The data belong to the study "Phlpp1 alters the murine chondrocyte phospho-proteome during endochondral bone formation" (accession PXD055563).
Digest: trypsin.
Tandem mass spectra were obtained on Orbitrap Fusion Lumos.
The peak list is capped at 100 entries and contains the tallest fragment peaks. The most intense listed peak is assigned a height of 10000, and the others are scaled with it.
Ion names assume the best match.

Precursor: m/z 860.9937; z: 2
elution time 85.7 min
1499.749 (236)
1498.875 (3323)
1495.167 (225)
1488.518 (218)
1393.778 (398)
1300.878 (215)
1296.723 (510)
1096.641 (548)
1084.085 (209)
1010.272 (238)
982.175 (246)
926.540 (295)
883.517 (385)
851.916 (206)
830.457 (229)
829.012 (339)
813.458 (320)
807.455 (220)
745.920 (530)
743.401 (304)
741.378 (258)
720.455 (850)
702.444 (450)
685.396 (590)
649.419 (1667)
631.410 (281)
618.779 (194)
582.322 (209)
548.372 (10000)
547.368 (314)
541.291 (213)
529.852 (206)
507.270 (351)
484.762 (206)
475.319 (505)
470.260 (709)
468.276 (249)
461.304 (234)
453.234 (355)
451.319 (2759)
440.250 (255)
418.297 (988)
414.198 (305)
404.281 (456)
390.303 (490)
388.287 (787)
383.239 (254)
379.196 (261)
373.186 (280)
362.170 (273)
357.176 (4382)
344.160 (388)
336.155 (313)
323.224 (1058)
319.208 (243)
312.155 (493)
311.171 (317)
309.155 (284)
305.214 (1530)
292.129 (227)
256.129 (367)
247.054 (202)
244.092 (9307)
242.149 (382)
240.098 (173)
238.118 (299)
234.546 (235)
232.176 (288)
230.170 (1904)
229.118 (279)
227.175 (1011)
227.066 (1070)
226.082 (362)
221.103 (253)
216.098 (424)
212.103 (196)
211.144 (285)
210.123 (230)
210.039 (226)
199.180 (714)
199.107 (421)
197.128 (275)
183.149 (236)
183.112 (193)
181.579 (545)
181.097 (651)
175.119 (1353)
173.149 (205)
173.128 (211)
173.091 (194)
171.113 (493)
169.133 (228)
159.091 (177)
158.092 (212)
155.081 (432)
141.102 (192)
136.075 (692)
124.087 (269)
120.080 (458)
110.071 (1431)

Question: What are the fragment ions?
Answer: 548.372 y2, 244.092 b2, 357.176 b3, 451.319 y1, 649.419 y3, 305.214 whole tag, 227.066 b2-NH3, 227.175 int(LL), 720.455 y4, 199.180 int(LL-CO), 470.260 b4, 136.075 imm Y, 181.097 int(PT-H2O), 171.113 int(LG), 702.444 y4-H2O, 155.081 int(GP), 216.098 a2, 199.107 int(PT), 344.160 int(PTY-H2O), 883.517 y5, 242.149 int(QL), 256.129 int(GPT), 226.082 b2-H2O, 453.234 b4-NH3, 336.155 int(TYA), 238.118 int(GPT-H2O), 631.410 y3-H2O, 362.170 int(PTY), 173.091 int(AT)

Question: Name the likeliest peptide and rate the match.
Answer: DQLLLGPTYATPK[TMTpro] 99%

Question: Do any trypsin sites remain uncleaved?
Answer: No missed cleavages.